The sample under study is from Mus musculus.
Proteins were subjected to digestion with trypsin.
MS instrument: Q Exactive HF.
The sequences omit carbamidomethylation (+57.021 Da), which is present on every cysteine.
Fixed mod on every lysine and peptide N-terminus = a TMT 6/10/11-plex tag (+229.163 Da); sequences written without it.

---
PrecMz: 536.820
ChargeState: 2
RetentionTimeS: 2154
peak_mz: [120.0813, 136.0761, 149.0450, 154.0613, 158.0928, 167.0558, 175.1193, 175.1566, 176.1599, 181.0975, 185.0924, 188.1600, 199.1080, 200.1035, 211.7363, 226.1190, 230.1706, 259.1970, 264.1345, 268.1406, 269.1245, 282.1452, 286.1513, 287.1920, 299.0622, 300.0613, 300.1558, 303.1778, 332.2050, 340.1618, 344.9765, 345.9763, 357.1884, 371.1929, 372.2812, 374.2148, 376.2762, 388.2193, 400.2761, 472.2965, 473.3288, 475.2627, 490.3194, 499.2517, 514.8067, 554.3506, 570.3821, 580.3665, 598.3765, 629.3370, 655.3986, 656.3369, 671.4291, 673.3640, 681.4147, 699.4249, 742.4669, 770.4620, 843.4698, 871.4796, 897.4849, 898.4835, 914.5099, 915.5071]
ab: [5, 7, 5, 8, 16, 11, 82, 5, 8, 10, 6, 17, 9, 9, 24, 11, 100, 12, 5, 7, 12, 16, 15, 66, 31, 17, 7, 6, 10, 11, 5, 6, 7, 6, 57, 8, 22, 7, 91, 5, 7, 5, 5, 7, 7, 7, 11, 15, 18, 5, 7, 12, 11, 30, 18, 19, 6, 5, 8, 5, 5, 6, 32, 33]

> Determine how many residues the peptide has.
The peptide has 8 residues.

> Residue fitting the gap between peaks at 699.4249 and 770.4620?
Gap 71.0371: alanine (A), residue mass 71.0371.

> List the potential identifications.
GLPTTAQR
Match confidence: almost certain, 99%

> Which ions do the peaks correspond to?
  158.09 y1-NH3
  175.12 y1
  181.10 int(PT-H2O)
  199.11 int(PT)
  200.10 int(AQ)
  230.17 whole tag
  259.20 a1
  282.15 int(PTT-H2O)
  286.15 y2-NH3
  287.19 b1
  300.16 int(PTT)
  303.18 y2
  357.19 y3-NH3
  371.19 int(PTTA)
  372.28 a2
  374.21 y3
  400.28 b2
  475.26 y4
  499.25 int(PTTAQ)
  570.38 a4
  580.37 b4-H2O
  598.38 b4
  656.34 y6-NH3
  671.43 a5
  673.36 y6
  681.41 b5-H2O
  699.42 b5
  742.47 a6
  770.46 b6

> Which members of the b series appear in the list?
b1, b2, b4, b5 and b6.

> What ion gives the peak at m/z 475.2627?
m/z 475.2627 is due to y4, that is, the last 4 residues (TAQR), charge 1+.